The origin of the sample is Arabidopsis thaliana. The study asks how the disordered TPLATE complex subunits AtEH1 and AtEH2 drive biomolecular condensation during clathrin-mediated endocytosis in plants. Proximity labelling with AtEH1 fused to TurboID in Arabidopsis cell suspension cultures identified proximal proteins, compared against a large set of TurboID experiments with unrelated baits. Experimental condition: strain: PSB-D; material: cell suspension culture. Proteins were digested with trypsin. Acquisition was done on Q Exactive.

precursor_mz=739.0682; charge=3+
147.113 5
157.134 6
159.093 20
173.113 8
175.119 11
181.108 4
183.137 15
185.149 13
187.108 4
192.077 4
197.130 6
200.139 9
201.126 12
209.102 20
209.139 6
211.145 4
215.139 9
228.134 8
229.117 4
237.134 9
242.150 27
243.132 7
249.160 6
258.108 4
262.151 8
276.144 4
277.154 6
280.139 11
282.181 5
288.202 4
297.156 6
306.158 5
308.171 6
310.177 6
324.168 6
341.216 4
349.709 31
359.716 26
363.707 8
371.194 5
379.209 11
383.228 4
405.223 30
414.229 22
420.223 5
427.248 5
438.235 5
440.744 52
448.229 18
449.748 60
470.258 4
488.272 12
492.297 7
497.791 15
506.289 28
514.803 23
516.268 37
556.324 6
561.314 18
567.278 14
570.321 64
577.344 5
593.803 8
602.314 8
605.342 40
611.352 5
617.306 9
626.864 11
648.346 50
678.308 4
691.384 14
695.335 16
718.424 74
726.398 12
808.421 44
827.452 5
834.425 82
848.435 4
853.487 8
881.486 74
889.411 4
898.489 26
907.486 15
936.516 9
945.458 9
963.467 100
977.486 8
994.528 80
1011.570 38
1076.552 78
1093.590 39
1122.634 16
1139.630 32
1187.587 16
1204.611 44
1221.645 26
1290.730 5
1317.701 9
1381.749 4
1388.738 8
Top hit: AHAVHPITALQIEWSLWSR
Assignment confidence: 90%
Formula: C103H155N29O26; Theoretical neutral mass: 2214.1698 Da; Error: +5.8 ppm; Cleavages seen: 16 of 18; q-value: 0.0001; Neutral mass: 2214.183 Da; Order not shown by the fragments: A1-H2, P6-I7
Fragment ions:
963.467: y7
834.425: y6
1076.552: y8
570.321: b11++
449.748: b9++
440.744: b9-H2O++
648.346: y5
1204.611: y9
1011.570: b10
516.268: b5
1139.630: b11
405.223: b8-H2O++
506.289: b10++
242.150: int(LQ)
898.489: b9
414.229: b8++
209.102: b2
159.093: Imm-W
561.314: y4
448.229: y3
1187.587: y9-NH3
691.384: b13++
726.398: b7
488.272: a5
626.864: b12++
280.139: b3
175.119: y1
379.209: b4
1317.701: y10
215.139: int(IT)
945.458: y7-H2O
262.151: y2
1388.738: y11
363.707: b7++
593.803: y9-H2O++
243.132: int(IE)
308.171: int(HAV)
197.130: int(IT-H2O)
371.194: int(QIE)
827.452: b8
181.108: a2
383.228: int(PITA)
1381.749: b13
211.145: int(PI)
Probable second peptide in the scan: HVSPAILYIQVSVLQEQYK/3 at m/z 739.07, with y1 147.113, b2 237.134, y2 310.177, b3 324.168, y3 438.235, y4 567.278, b6 605.342, y5 695.335, b7 718.424, y6 808.421, b8 881.486, y7 907.486, y9 1093.590, b10 1122.634, y10 1221.645